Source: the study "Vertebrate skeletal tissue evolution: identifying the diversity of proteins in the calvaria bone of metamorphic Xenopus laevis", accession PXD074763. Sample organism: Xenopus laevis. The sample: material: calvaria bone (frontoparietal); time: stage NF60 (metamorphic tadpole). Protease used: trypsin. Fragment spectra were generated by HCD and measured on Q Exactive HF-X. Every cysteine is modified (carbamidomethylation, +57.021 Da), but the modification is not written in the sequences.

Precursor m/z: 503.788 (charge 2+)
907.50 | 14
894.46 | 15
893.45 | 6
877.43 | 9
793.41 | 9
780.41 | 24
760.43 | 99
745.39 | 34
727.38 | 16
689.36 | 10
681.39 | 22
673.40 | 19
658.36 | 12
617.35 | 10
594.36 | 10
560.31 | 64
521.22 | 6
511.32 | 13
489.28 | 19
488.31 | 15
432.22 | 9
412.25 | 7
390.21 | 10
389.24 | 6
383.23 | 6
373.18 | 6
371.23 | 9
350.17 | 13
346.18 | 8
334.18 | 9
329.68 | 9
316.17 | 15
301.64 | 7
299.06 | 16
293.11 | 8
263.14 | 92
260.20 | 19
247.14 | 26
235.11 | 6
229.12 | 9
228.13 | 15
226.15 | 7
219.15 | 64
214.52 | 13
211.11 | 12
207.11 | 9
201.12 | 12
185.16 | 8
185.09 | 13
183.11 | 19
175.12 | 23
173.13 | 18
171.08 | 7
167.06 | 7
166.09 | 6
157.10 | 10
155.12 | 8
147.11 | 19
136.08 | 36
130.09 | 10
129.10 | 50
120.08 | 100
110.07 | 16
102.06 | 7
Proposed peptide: VFSIAVTNR (high, 99%)
Formula: C45H75N13O13 | Share of listed intensity explained: 40% | Bonds covered: 7 of 8 | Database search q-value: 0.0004 | Neutral mass: 1005.561 Da
Ion assignments:
y1	175.12
y3	390.21
y4	489.28
y5	560.31
y6	673.40
y7	760.43
y8	907.50
b2	247.14
b3	334.18
y3-NH3	373.18
b3-H2O	316.17
a2	219.15
SIAV internal	371.23
immonium F	120.08